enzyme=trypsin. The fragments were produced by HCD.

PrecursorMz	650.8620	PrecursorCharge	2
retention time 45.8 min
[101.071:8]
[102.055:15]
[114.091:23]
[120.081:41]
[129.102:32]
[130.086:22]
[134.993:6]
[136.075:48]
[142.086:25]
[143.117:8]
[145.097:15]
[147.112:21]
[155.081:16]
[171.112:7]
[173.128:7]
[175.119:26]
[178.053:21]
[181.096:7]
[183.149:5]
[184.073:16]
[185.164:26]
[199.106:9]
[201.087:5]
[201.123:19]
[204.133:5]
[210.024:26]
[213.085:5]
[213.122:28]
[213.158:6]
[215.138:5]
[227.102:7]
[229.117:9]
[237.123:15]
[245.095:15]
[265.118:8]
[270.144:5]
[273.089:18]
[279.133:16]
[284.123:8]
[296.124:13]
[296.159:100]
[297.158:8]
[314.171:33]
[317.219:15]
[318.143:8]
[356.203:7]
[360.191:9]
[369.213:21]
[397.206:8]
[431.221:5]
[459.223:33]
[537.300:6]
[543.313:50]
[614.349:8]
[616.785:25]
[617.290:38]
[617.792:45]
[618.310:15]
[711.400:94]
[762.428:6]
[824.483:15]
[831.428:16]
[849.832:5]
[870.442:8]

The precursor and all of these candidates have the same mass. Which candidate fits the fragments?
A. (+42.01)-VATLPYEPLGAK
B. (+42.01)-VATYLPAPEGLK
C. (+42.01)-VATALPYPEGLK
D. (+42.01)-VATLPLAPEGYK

B, peptide (+42.01)-VATYLPAPEGLK.

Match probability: 0.99
Ions assigned: 102.06 is imm E; 114.09 is a(1); 129.10 is y(1)-H2O; 130.09 is y(1)-NH3; 136.08 is imm Y; 142.09 is b(1); 143.12 is int. GL-CO; 147.11 is y(1); 171.11 is int. GL; 199.11 is int. PE-CO; 213.12 is b(2); 227.10 is int. PE; 237.12 is int. TY-CO; 265.12 is int. TY; 284.12 is int. PEG; 296.16 is b(3)-H2O; 314.17 is b(3); 317.22 is y(3); 356.20 is y(7)(2+); 397.21 is int. PEGL; 459.22 is b(4)-H2O; 543.31 is y(5); 614.35 is y(6); 711.40 is y(7); 824.48 is y(8)